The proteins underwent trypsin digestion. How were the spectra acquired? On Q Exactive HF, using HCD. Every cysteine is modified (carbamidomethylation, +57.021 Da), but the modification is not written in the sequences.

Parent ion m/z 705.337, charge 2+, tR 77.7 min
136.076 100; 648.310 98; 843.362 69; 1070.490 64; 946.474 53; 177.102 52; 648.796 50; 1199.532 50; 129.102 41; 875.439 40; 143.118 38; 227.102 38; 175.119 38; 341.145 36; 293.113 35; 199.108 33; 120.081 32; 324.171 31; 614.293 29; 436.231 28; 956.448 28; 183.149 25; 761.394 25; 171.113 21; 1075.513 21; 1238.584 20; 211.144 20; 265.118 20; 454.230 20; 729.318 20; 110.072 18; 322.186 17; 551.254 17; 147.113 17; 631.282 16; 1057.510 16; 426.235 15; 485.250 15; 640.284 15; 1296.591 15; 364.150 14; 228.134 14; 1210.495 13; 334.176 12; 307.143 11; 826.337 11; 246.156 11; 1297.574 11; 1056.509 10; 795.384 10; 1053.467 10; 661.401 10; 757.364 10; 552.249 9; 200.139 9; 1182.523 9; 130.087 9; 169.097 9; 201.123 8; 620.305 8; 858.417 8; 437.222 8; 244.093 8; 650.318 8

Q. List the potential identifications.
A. LPENINDEYFR - almost certain

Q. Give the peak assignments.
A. 175.12: y1, 322.19: y2, 485.25: y3, 614.29: y4, 729.32: y5, 843.36: y6, 956.45: y7, 1070.49: y8, 1199.53: y9, 1296.59: y10, 648.80: y10²⁺, 211.14: b2, 454.23: b4, 826.34: y6-NH3, 1053.47: y8-NH3, 640.28: y10-NH3²⁺, 183.15: a2, 426.24: a4, 199.11: int(PE-CO), 200.14: int(NI-CO), 227.10: int(PE), 228.13: int(NI), 244.09: int(EN), 265.12: int(EY-CO), 293.11: int(EY), 341.15: int(PEN), 120.08: imm F, 136.08: imm Y

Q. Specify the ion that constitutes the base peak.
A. The m/z 136.076 peak is imm Y, meaning the immonium ion of tyrosine.

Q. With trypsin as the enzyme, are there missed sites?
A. Missed sites: 0.

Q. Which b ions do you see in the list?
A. b2 and b4.

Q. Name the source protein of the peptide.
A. Large ribosomal subunit protein eL6 (GEV33_004685, A0A8J6LME8), residues 943 to 953.